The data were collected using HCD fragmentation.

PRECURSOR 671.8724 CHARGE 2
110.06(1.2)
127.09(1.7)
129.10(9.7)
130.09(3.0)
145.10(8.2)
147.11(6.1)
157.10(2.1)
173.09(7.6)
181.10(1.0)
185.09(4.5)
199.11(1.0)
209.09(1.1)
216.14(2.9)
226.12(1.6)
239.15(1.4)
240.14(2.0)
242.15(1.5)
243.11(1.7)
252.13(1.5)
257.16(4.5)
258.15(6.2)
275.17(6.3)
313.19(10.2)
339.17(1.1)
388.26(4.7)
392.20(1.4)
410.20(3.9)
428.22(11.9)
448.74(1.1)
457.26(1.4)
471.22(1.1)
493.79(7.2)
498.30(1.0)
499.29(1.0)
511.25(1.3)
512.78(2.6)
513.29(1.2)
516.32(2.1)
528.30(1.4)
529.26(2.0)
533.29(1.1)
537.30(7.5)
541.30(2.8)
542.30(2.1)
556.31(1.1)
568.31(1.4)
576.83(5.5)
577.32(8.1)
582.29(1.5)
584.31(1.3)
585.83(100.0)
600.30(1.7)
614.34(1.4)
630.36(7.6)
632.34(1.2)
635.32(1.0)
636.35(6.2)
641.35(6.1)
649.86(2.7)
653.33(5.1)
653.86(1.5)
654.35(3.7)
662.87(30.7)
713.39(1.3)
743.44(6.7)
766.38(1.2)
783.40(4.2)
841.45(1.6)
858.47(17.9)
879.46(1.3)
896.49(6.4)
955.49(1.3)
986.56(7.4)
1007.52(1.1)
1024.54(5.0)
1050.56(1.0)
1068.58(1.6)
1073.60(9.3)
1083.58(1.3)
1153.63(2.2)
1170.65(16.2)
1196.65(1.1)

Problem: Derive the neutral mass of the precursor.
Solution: M = (m/z − 1.00728) × 2 = 1341.730 Da.

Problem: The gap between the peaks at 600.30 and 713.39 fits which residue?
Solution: The step is 113.09; leucine or isoleucine (L/I) has residue mass 113.08 and matches it.

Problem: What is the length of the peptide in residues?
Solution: Its length is 12 residues.

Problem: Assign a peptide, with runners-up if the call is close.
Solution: ATPSKDINQLQK
ID confidence: firm

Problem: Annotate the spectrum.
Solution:
147.11  y(1)
275.17  y(2)
388.26  y(3)
516.32  y(4)
630.36  y(5)
743.44  y(6)
858.47  y(7)
986.56  y(8)
493.79  y(8)^2+
1073.60  y(9)
537.30  y(9)^2+
1170.65  y(10)
585.83  y(10)^2+
636.35  y(11)^2+
173.09  b(2)
600.30  b(6)
713.39  b(7)
955.49  b(9)
1068.58  b(10)
129.10  y(1)-H2O
130.09  y(1)-NH3
257.16  y(2)-H2O
258.15  y(2)-NH3
498.30  y(4)-H2O
499.29  y(4)-NH3
841.45  y(7)-NH3
528.30  y(9)-H2O^2+
1153.63  y(10)-NH3
576.83  y(10)-H2O^2+
577.32  y(10)-NH3^2+
252.13  b(3)-H2O
339.17  b(4)-H2O
582.29  b(6)-H2O
1050.56  b(10)-H2O
145.10  a(2)
242.15  a(3)
662.87  parent-H2O^2+
157.10  internal-PS-CO
181.10  internal-TP-H2O
185.09  internal-PS
199.11  internal-TP
216.14  internal-SK
243.11  internal-NQ
313.19  internal-PSK
428.22  internal-PSKD
471.22  internal-DINQ
541.30  internal-PSKDI

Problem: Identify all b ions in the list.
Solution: b2, b6, b7, b9 and b10.

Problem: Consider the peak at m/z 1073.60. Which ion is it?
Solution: You are looking at y(9) at m/z 1073.60, which corresponds to the last 9 residues (SKDINQLQK), charge 1+.

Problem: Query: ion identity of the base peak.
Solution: m/z 585.83 is due to y(10)^2+, that is, the last 10 residues (PSKDINQLQK), charge 2+.

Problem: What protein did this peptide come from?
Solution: Villin-like protein (VILL, O15195), residues 237 to 248.